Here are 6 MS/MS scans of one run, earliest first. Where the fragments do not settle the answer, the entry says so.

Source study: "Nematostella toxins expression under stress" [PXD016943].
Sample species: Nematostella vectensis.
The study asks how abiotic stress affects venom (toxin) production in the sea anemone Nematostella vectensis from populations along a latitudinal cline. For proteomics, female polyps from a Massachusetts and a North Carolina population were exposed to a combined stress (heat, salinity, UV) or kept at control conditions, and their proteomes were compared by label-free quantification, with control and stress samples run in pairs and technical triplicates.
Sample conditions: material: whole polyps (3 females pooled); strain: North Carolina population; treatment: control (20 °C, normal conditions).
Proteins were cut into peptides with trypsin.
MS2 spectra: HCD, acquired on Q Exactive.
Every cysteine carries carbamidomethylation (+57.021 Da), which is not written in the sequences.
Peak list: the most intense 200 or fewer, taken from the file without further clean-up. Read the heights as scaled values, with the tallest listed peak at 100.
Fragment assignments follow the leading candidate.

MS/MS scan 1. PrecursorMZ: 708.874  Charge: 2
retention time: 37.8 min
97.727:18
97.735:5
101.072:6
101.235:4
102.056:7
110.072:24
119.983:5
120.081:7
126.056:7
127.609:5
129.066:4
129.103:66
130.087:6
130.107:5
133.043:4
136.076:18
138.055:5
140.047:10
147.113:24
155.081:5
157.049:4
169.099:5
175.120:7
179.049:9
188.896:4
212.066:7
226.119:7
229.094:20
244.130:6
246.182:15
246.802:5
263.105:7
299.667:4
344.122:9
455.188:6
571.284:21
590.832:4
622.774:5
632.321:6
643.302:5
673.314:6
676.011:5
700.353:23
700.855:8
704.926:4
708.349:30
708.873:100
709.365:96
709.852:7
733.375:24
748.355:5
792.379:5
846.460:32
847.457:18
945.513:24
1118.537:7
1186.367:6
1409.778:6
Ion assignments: [(147.113, "y(1) +K"), (246.182, "y(2) +V"), (632.321, "y(5) +QEE"), (733.375, "y(6) +T"), (846.460, "y(7) +L"), (229.094, "b(2) +NN"), (344.122, "b(3) +D"), (571.284, "b(5) +KV"), (129.103, "y(1)-H2O"), (130.087, "y(1)-NH3"), (212.066, "b(2)-NH3"), (455.188, "b(4)-NH3"), (700.353, "p-NH3^2+"), (708.873, "p^2+"), (244.130, "internal DK"), (101.072, "Q immonium"), (102.056, "E immonium"), (130.107, "y(1)-H2O isotope"), (700.855, "p-NH3^2+ isotope"), (847.457, "y(7) isotope")]
Best match: NNDKVLTQEEVK
Confidence: 0.99
Calculated monoisotopic mass: 1415.7256 Da | Bonds covered: 7 of 11 | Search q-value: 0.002 | Protein: peptidylprolyl isomerase (NEMVEDRAFT_v1g236459, A7RLX5) | Measured neutral mass: 1415.733 Da | Residues the ladder does not order: K4-V5, Q8-E10

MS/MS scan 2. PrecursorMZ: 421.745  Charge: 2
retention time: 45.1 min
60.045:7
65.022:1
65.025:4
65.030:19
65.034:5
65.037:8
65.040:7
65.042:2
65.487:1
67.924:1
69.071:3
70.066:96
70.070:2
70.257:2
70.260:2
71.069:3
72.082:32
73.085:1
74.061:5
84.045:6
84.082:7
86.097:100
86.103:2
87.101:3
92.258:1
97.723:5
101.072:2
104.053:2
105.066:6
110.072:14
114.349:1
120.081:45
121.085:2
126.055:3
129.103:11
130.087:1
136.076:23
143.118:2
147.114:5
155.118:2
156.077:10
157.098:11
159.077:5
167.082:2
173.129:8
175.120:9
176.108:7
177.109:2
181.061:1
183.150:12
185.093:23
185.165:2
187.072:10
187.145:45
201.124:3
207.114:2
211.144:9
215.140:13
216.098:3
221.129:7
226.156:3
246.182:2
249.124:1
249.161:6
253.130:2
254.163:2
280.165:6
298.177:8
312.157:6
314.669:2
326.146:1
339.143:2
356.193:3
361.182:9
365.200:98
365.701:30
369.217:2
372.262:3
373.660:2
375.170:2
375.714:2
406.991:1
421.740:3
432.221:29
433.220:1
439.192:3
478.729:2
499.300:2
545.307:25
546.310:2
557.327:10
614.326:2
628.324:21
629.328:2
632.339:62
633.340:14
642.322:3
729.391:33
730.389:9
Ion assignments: [(175.120, "y(1) +R"), (361.182, "y(3) +GE"), (432.221, "y(4) +A"), (545.307, "y(5) +L"), (632.339, "y(6) +S"), (729.391, "y(7) +P"), (365.200, "y(7)^2+"), (211.144, "b(2) +IP"), (298.177, "b(3) +S"), (614.326, "y(6)-H2O"), (356.193, "y(7)-H2O^2+"), (280.165, "b(3)-H2O"), (183.150, "a(2)"), (421.740, "p^2+"), (157.098, "internal PS-CO"), (159.077, "internal GE-CO"), (167.082, "internal PS-H2O"), (173.129, "internal SL-CO"), (185.093, "internal PS"), (187.072, "internal GE"), (201.124, "internal SL"), (369.217, "internal PSLA"), (60.045, "S immonium"), (70.066, "P immonium"), (84.045, "E-H2O immonium"), (86.097, "L/I immonium"), (87.101, "L/I immonium isotope"), (365.701, "y(7)^2+ isotope"), (546.310, "y(5) isotope"), (633.340, "y(6) isotope"), (730.389, "y(7) isotope")]
Best match: IPSLAGER
Confidence: 0.90
Calculated monoisotopic mass: 841.4658 Da | Bonds covered: 6 of 7 | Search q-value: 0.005 | Protein: HMG box domain-containing protein (NEMVEDRAFT_v1g185184, A7S3C7) | Measured neutral mass: 841.475 Da | Residues the ladder does not order: G6-E7

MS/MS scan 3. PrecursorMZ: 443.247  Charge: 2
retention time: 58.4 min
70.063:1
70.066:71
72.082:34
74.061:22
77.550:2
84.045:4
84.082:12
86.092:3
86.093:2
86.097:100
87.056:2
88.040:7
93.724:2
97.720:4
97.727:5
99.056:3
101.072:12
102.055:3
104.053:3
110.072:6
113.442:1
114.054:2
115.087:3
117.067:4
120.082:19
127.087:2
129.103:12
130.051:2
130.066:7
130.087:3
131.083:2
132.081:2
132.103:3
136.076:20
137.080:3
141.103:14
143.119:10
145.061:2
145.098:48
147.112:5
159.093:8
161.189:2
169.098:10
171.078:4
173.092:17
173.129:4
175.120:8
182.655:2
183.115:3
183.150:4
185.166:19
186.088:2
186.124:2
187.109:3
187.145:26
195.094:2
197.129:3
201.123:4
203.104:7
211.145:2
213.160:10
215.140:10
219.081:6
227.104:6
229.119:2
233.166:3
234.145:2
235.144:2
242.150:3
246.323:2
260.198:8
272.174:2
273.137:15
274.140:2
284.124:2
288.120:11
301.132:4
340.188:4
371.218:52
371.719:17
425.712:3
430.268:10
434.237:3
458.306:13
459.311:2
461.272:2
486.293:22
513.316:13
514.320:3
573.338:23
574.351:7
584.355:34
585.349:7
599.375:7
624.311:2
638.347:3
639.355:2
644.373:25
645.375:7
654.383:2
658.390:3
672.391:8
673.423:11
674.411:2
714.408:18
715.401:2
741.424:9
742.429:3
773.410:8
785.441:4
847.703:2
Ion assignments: [(175.120, "y(1) +R"), (458.306, "y(4) +GLL"), (573.338, "y(5) +D"), (644.373, "y(6) +A"), (741.424, "y(7) +P"), (371.218, "y(7)^2+"), (145.061, "b(2) +GS"), (117.067, "a(2)"), (434.237, "p-H2O^2+"), (284.124, "internal PAD"), (70.066, "P immonium"), (86.097, "L/I immonium"), (88.040, "D immonium"), (371.719, "y(7)^2+ isotope"), (459.311, "y(4) isotope"), (645.375, "y(6) isotope"), (742.429, "y(7) isotope")]
Best match: GSPADGLLR
Confidence: 0.60
Measured neutral mass: 884.479 Da

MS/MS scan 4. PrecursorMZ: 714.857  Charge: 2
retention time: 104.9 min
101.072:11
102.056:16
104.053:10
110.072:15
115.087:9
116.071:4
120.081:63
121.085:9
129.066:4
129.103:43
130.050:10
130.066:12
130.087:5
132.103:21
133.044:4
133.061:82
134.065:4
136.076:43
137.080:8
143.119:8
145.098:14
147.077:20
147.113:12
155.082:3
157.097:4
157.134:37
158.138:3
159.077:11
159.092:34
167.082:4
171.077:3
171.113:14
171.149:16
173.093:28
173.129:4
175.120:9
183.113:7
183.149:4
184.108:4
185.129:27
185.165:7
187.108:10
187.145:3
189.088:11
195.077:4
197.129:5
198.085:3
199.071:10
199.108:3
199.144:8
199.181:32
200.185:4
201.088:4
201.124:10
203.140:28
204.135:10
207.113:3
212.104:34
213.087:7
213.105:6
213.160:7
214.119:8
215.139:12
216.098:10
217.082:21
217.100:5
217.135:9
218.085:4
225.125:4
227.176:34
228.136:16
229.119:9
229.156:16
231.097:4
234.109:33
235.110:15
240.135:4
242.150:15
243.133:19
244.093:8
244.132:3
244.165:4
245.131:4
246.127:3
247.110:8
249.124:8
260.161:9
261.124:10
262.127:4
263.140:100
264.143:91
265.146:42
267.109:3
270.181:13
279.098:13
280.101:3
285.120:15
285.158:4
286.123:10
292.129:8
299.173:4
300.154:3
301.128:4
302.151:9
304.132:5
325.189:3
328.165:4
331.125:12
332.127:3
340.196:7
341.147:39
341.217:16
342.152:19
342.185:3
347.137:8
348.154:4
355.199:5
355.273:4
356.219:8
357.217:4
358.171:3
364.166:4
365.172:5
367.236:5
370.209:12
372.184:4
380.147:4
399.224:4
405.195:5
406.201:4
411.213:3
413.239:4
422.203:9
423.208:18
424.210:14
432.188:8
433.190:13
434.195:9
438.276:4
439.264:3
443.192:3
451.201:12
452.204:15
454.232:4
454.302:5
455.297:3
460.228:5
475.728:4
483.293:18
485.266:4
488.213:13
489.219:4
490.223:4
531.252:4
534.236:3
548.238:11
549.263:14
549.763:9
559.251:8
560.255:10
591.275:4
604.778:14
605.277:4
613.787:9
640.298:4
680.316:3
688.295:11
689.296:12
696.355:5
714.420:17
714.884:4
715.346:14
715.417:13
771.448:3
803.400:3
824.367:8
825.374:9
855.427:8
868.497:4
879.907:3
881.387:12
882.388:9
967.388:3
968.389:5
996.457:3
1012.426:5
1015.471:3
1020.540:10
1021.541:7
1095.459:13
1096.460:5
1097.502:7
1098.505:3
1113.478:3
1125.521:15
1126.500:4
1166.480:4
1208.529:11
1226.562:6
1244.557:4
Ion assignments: -
Best match: no confident match
Measured neutral mass: 1427.699 Da

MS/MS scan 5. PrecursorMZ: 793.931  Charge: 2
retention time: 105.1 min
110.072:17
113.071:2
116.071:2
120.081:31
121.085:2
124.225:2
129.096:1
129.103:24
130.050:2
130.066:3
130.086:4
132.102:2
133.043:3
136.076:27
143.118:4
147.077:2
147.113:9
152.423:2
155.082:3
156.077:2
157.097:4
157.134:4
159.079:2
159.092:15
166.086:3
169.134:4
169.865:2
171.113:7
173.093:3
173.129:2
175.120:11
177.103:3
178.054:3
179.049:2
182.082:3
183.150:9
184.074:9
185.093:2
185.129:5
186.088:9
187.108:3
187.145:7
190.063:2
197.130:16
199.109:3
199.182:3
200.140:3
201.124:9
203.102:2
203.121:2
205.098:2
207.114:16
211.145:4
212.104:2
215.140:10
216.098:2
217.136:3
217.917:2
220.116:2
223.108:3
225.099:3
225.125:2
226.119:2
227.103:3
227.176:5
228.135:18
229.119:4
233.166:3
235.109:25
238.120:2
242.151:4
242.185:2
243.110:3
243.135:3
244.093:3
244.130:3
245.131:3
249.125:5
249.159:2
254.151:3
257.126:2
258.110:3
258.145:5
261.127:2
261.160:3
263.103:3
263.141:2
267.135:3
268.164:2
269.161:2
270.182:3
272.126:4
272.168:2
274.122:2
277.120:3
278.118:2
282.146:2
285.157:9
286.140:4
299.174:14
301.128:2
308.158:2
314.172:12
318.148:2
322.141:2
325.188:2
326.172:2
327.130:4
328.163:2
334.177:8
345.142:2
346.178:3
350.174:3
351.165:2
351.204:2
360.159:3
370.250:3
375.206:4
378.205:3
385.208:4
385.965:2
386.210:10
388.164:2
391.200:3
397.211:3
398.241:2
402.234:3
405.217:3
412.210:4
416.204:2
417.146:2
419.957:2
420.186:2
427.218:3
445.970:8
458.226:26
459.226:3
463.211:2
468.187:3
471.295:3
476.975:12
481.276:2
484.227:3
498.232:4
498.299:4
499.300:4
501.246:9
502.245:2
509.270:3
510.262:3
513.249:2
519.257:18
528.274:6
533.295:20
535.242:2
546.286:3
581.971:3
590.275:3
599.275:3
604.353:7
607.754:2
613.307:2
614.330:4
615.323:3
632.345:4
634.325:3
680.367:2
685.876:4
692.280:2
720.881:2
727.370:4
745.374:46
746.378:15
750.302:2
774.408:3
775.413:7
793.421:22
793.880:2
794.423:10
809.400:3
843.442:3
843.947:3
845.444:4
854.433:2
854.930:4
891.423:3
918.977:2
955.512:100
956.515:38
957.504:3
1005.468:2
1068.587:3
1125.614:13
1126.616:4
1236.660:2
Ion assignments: [(147.113, "y(1) +K"), (533.295, "y(5)"), (745.374, "y(7) +PD"), (955.512, "y(9) +PI"), (1068.587, "y(10) +I"), (1125.614, "y(11) +G"), (235.109, "b(2) +SF"), (334.177, "b(3) +V"), (519.257, "b(5) +QG"), (632.345, "b(6) +I"), (129.103, "y(1)-H2O"), (130.086, "y(1)-NH3"), (258.145, "y(2)-H2O"), (727.370, "y(7)-H2O"), (1236.660, "y(12)-NH3"), (501.246, "b(5)-H2O"), (614.330, "b(6)-H2O"), (207.114, "a(2)"), (268.164, "internal GIP"), (285.157, "internal VQG"), (299.174, "internal QGI"), (326.172, "internal IPD"), (375.206, "internal FVQ"), (398.241, "internal VQGI"), (120.081, "F immonium"), (121.085, "F immonium isotope"), (502.245, "b(5)-H2O isotope"), (746.378, "y(7) isotope"), (956.515, "y(9) isotope"), (1126.616, "y(11) isotope")]
Best match: SFVQGIPIPDSGIEK
Confidence: 0.99
Calculated monoisotopic mass: 1585.8352 Da | Bonds covered: 8 of 14 | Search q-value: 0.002 | Protein: Diphosphomevalonate decarboxylase (NEMVEDRAFT_v1g118942, A7SHV3) | Measured neutral mass: 1585.847 Da | Residues the ladder does not order: S1-F2, P7-I8, P9-D10, S11-E14

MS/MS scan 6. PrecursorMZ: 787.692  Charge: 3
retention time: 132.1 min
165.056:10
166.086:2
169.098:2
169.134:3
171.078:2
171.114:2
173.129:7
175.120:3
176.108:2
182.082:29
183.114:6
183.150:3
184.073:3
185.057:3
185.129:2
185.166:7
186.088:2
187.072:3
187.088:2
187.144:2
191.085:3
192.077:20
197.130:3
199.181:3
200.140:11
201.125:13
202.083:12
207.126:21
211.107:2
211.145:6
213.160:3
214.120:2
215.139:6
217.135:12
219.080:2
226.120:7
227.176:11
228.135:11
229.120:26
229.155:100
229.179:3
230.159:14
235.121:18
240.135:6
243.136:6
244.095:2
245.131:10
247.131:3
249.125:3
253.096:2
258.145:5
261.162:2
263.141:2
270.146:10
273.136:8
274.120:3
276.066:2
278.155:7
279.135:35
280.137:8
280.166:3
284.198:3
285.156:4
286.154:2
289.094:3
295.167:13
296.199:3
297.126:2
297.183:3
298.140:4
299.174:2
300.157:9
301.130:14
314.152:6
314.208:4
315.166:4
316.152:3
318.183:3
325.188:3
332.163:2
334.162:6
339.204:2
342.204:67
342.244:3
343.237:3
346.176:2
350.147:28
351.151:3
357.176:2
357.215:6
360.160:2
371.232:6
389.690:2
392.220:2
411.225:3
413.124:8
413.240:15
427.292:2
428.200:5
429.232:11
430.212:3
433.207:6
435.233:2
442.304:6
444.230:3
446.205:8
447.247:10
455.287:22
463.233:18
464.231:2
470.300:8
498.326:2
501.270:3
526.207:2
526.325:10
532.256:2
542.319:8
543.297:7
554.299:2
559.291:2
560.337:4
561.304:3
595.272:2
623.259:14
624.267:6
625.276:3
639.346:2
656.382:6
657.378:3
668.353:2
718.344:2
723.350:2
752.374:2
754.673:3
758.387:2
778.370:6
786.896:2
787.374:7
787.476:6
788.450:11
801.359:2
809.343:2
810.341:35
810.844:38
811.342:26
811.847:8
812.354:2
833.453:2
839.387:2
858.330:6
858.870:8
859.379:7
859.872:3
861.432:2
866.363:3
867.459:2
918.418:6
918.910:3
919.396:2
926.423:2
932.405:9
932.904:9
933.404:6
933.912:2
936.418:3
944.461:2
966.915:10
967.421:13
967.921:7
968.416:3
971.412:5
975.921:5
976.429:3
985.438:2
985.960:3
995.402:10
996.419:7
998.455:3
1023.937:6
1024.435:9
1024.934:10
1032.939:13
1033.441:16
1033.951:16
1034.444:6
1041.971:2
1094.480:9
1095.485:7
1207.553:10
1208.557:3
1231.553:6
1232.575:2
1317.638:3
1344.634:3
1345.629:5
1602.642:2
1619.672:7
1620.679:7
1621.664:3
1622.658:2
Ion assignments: -
Best match: unidentified
Measured neutral mass: 2360.054 Da